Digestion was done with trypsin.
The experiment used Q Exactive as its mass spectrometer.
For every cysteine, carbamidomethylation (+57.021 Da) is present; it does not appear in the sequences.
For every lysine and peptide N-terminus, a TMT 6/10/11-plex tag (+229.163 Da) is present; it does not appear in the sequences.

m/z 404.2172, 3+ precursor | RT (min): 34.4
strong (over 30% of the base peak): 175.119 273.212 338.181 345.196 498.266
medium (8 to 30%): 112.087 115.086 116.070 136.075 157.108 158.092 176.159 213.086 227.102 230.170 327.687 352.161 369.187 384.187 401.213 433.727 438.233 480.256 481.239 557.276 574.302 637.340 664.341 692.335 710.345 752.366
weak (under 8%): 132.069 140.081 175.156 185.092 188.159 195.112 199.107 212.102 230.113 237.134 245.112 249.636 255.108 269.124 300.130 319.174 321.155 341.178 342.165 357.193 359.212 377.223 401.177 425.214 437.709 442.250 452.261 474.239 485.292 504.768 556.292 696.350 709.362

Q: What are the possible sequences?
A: DPDRPPER
Assignment confidence: 0.99

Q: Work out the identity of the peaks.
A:
- b1, 345.196
- y1, 175.119
- y4, 498.266
- y3, 401.213
- y7++, 433.727
- whole tag, 230.170
- R-NH3 immonium, 112.087
- b3, 557.276
- y5++, 327.687
- y1-NH3, 158.092
- internal PDR, 369.187
- y4-NH3, 481.239
- y6-NH3, 752.366
- y3-NH3, 384.187
- internal PD, 213.086
- y4-H2O, 480.256
- internal PE, 227.102
- y5-NH3, 637.340
- internal PDRPPE, 692.335
- y1-H2O, 157.108
- y4++, 249.636
- b4++, 357.193
- internal PP, 195.112
- internal PD-CO, 185.092
- b4-NH3, 696.350
- b2, 442.250
- y7-NH3++, 425.214
- internal PE-CO, 199.107
- y5-NH3++, 319.174

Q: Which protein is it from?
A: BTB/POZ domain-containing protein KCTD12 (KCTD12, Q96CX2), residues 258 to 265.

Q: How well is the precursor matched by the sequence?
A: Expected m/z 404.2174; deviation -0.6 ppm.

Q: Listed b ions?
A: b1, b2, b3 and b4.